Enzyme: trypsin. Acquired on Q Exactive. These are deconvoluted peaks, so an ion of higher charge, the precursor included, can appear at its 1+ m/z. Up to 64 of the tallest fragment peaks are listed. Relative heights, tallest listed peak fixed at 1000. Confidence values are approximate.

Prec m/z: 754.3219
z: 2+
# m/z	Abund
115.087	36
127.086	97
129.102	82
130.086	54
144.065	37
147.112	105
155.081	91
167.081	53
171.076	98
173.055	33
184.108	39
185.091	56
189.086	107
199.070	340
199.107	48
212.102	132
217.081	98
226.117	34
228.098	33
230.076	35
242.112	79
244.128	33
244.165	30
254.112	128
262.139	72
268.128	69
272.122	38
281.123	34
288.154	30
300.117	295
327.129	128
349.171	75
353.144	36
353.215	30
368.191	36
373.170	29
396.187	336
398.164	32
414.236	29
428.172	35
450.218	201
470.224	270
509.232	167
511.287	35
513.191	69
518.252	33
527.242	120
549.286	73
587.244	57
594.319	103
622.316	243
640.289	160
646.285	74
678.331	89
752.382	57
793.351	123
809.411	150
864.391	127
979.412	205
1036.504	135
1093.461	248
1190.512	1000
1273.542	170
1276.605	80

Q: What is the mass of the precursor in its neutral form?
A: Subtract 1.00728 from the m/z and multiply the result by 2: 1506.629 Da.

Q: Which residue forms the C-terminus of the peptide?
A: Lysine (K)

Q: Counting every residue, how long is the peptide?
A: It has 14 residues.

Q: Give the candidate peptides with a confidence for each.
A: DTTPNDADEVTSDK
Estimated confidence: 99%

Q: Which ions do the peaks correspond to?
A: 1190.51: y11; 199.07: b2-H2O; 300.12: b3-H2O; 1093.46: y10; 979.41: y9; 450.22: y4; 1273.54: y12-H2O; 212.10: internal PN; 327.13: internal PND; 864.39: y8; 793.35: y7; 189.09: a2; 147.11: y1; 217.08: b2; 678.33: y6; 129.10: y1-H2O; 349.17: y3; 646.29: y12 2+; 549.29: y5; 262.14: y2; 513.19: internal PNDAD; 587.24: y11-NH3 2+; 130.09: y1-NH3; 199.11: internal TP; 184.11: internal PN-CO; 230.08: internal ND; 244.13: y2-H2O; 398.16: internal PNDA; 288.15: internal VTS

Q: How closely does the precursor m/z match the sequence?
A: The m/z calculates to 754.3234, so the error is -1.9 ppm.